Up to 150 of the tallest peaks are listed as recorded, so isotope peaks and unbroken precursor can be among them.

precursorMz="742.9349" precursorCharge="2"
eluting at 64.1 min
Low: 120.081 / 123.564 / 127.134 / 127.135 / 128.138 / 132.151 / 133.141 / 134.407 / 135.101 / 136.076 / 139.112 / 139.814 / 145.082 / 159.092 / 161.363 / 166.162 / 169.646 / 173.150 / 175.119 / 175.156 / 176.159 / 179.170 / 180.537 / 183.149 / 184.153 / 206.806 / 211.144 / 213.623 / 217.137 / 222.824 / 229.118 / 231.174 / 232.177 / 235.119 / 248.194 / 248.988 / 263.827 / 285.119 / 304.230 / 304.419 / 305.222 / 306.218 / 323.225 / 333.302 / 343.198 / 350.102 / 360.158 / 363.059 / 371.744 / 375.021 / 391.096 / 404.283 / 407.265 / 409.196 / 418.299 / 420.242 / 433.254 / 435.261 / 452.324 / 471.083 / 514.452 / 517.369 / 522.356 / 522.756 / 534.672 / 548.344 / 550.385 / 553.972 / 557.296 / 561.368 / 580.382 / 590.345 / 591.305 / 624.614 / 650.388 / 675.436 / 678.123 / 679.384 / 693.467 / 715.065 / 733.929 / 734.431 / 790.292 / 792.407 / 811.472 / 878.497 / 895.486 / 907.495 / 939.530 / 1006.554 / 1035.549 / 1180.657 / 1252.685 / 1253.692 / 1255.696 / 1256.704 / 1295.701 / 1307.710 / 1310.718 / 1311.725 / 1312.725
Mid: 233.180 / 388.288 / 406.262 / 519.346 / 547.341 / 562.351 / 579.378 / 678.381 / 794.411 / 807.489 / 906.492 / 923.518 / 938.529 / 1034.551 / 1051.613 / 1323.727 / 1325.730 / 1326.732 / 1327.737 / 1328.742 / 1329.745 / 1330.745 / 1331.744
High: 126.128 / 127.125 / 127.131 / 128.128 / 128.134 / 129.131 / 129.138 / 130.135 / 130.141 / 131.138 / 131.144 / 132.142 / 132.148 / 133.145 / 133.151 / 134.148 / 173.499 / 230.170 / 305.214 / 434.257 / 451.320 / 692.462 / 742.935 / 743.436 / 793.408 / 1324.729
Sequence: [TMTpro]-ELMDLQK[TMTpro]
Posterior probability: 99%
Elemental formula: C53[13C]14H115N11[15N]4O19S; Calculated mass: 1483.8565 Da; Explained intensity: 83%; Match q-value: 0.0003; Protein match: Ryanodine receptor 2 (Ryr2, B0LPN4); Location: 3958-3964; Neutral mass: 1483.855 Da; Residues the ladder does not order: none
Peak assignments: 126.128 = reporter, 127.125 = reporter, 127.131 = reporter, 127.134 = reporter, 127.135 = reporter, 128.128 = reporter, 128.134 = reporter, 128.138 = reporter, 129.131 = reporter, 129.138 = reporter, 130.135 = reporter, 130.141 = reporter, 131.138 = reporter, 131.144 = reporter, 132.142 = reporter, 132.148 = reporter, 132.151 = reporter, 133.141 = reporter, 133.145 = reporter, 133.151 = reporter, 134.148 = reporter, 229.118 = internal DL, 305.214 = cleaved tag, 306.218 = cleaved tag isotope, 360.158 = internal LMD, 406.262 = a1, 407.265 = a1 isotope, 434.257 = b1, 435.261 = b1 isotope, 451.320 = y1, 452.324 = y1 isotope, 519.346 = a2, 547.341 = b2, 548.344 = b2 isotope, 561.368 = y2-H2O, 562.351 = y2-NH3, 579.378 = y2, 580.382 = y2 isotope, 650.388 = a3, 675.436 = y3-NH3, 678.381 = b3, 679.384 = b3 isotope, 692.462 = y3, 693.467 = y3 isotope, 733.929 = precursor-H2O²⁺, 734.431 = precursor-H2O²⁺ isotope, 742.935 = precursor²⁺, 743.436 = precursor²⁺ isotope, 793.408 = b4, 794.411 = b4 isotope, 807.489 = y4, 878.497 = a5, 906.492 = b5, 907.495 = b5 isotope, 938.529 = y5, 939.530 = y5 isotope, 1006.554 = a6, 1034.551 = b6, 1035.549 = b6 isotope, 1051.613 = y6

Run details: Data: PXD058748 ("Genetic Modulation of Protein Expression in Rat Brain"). Source organism: Rattus norvegicus. The sample: material: whole brain. Peptides were generated by digestion with trypsin. Instrument and fragmentation method: Orbitrap Fusion, HCD.